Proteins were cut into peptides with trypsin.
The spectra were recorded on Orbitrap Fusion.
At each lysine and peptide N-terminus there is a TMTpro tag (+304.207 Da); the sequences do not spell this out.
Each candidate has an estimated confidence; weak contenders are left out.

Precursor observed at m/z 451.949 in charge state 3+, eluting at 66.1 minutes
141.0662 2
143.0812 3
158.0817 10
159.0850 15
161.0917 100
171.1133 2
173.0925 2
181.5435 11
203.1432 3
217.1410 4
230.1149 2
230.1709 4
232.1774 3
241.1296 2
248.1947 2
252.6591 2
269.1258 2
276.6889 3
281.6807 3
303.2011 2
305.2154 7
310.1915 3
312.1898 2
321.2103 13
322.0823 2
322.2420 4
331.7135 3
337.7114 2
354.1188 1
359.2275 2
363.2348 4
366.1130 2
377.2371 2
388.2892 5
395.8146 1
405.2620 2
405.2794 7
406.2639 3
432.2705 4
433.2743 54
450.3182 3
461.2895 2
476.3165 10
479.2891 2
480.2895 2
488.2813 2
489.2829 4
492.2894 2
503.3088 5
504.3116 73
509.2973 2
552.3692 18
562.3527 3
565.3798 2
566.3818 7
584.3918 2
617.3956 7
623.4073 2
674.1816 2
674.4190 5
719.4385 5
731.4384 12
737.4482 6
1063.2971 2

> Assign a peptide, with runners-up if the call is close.
QALGGATK
Est. probability: 0.99

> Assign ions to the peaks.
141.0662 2 unknown
143.0812 3 unknown
158.0817 10 unknown
159.0850 15 unknown
161.0917 100 unknown
171.1133 2 internal-LG
173.0925 2 internal-AT
181.5435 11 unknown
203.1432 3 unknown
217.1410 4 unknown
230.1149 2 internal-GAT
230.1709 4 unknown
232.1774 3 unknown
241.1296 2 unknown
248.1947 2 unknown
252.6591 2 unknown
269.1258 2 unknown
276.6889 3 y2^2
281.6807 3 unknown
303.2011 2 y3-H2O^2
305.2154 7 whole tag
310.1915 3 unknown
312.1898 2 unknown
321.2103 13 unknown
322.0823 2 unknown
322.2420 4 unknown
331.7135 3 y4-H2O^2
337.7114 2 unknown
354.1188 1 unknown
359.2275 2 unknown
363.2348 4 unknown
366.1130 2 unknown
377.2371 2 unknown
388.2892 5 unknown
395.8146 1 unknown
405.2620 2 unknown
405.2794 7 a1
406.2639 3 unknown
432.2705 4 unknown
433.2743 54 b1
450.3182 3 unknown
461.2895 2 y7^2
476.3165 10 a2
479.2891 2 unknown
480.2895 2 unknown
488.2813 2 unknown
489.2829 4 unknown
492.2894 2 unknown
503.3088 5 unknown
504.3116 73 b2
509.2973 2 unknown
552.3692 18 y2
562.3527 3 unknown
565.3798 2 unknown
566.3818 7 unknown
584.3918 2 unknown
617.3956 7 b3
623.4073 2 y3
674.1816 2 unknown
674.4190 5 b4
719.4385 5 y5-H2O
731.4384 12 b5
737.4482 6 y5
1063.2971 2 unknown